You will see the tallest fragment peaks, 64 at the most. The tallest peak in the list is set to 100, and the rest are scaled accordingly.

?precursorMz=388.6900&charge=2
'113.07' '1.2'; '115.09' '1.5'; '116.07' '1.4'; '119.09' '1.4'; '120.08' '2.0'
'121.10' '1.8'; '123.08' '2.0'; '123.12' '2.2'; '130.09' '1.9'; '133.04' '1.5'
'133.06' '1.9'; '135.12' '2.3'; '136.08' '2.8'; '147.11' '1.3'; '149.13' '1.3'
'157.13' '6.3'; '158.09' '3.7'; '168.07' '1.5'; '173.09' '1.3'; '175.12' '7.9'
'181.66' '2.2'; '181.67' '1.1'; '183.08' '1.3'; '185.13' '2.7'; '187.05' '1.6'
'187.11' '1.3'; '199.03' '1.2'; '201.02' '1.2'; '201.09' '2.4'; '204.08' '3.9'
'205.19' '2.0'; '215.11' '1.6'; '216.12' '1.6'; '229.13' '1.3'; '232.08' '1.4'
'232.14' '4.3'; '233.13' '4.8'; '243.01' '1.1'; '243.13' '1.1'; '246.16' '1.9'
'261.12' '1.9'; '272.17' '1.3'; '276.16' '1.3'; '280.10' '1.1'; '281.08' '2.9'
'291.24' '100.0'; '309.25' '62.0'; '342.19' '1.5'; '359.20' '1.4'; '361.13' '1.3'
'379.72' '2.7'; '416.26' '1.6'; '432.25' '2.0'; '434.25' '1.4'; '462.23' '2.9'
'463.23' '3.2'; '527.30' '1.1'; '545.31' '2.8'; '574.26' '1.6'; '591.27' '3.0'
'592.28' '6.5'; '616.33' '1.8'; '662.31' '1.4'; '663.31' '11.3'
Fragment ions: 133.04 a1 | 158.09 y1-17 | 175.12 y1 | 204.08 a2 | 229.13 y2-17 | 232.08 b2 | 246.16 y2 | 416.26 y4 | 527.30 y5-18 | 545.31 y5
Proposed sequence: C[+57.0215]AEAVAR
Confidence in the match: very likely
PTMs: carbamidomethylation on C1 | Chemical formula: C30H53N11O11S | Intensity explained: 9% | Bond coverage: 4 of 6 | Protein: Hydroxylase (Rv3094c, O05773) | Protein positions: 67-73 | Organism: Mycobacterium tuberculosis | Observed mass: 775.365 Da

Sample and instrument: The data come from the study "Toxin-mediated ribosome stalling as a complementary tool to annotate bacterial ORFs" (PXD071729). Species: Mycobacterium tuberculosis H37Rv. Proteolysis: trypsin. What were the spectra measured on? Orbitrap Eclipse.